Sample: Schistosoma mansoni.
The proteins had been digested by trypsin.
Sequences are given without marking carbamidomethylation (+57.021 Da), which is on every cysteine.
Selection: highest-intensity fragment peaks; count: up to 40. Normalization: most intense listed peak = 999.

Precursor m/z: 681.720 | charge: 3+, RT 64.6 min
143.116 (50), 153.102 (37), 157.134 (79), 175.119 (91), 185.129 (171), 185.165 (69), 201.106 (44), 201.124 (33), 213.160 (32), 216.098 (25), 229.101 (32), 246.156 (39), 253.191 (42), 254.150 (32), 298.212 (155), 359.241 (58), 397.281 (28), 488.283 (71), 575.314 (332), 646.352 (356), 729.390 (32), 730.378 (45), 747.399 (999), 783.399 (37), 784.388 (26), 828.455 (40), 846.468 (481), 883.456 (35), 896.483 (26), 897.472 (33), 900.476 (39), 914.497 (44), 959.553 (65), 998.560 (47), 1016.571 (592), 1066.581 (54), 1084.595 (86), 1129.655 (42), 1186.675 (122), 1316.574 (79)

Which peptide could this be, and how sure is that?
LAIVTGSNTGIGLVTASELAR, 99%

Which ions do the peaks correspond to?
175.119 (y1), 246.156 (y2), 359.241 (y3), 488.283 (y4), 575.314 (y5), 646.352 (y6), 747.399 (y7), 846.468 (y8), 959.553 (y9), 1016.571 (y10), 1129.655 (y11), 1186.675 (y12), 185.129 (b2), 298.212 (b3), 397.281 (b4), 914.497 (b10), 1084.595 (b12), 729.390 (y7-H2O), 730.378 (y7-NH3), 828.455 (y8-H2O), 998.560 (y10-H2O), 896.483 (b10-H2O), 897.472 (b10-NH3), 1066.581 (b12-H2O), 157.134 (a2), 185.165 (int IV-CO), 201.124 (int VT), 213.160 (int IV), 216.098 (int NT)